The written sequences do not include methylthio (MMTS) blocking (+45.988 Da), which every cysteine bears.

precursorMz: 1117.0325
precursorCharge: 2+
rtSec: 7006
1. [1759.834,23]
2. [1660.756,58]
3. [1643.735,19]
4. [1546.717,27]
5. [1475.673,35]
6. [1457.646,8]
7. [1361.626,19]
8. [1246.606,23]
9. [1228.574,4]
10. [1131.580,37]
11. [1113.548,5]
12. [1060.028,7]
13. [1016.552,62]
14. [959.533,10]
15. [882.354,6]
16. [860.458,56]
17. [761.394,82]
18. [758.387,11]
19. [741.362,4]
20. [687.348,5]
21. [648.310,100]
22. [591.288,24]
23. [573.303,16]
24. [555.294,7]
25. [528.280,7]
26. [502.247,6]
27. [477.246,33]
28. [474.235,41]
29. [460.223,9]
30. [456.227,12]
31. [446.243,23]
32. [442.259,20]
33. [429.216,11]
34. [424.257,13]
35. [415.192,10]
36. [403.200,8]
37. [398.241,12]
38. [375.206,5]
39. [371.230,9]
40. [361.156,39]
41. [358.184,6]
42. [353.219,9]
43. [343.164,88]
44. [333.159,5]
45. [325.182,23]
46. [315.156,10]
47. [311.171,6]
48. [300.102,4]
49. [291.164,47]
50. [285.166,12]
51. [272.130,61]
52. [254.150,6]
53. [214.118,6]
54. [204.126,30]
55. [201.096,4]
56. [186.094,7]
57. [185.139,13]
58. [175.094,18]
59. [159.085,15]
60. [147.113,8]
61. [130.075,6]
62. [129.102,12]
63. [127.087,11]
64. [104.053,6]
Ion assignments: y1 147.113; y3 291.164; y4 477.246; y5 591.288; y6 648.310; y7 761.394; y8 860.458; y9 959.533; y10 1016.552; y11 1131.580; y12 1246.606; y13 1361.626; y14 1475.673; y15 1546.717; y16 1660.756; y17 1759.834; b4 361.156; b5 474.235; b6 573.303; b7 687.348; b8 758.387; y1-H2O 129.102; y4-NH3 460.223; y16-NH3 1643.735; b5-H2O 456.227; b6-H2O 555.294; b8-NH3 741.362; a4 333.159; a5 446.243; internal VN 214.118; internal SALV 371.230; internal ALVN 398.241; internal MSAL 403.200; immonium M 104.053
Best hit: AMSALVNANDDN(deam)GVVLGNWSGK [secure]
Formula: C94H149N27O34S; Calculated mass: 2232.0481 Da; Backbone bonds with an ion: 17 of 21; Measured neutral mass: 2232.050 Da; Order not shown by the fragments: A1-A4, S20-G21

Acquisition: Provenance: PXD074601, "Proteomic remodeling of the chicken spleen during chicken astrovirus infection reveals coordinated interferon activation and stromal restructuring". Organism: Gallus gallus. Experimental condition: strain: specific-pathogen-free White Leghorn; material: spleen; time: 4 days post-infection. Proteins were cut into peptides with trypsin. Spectrometer: Q Exactive.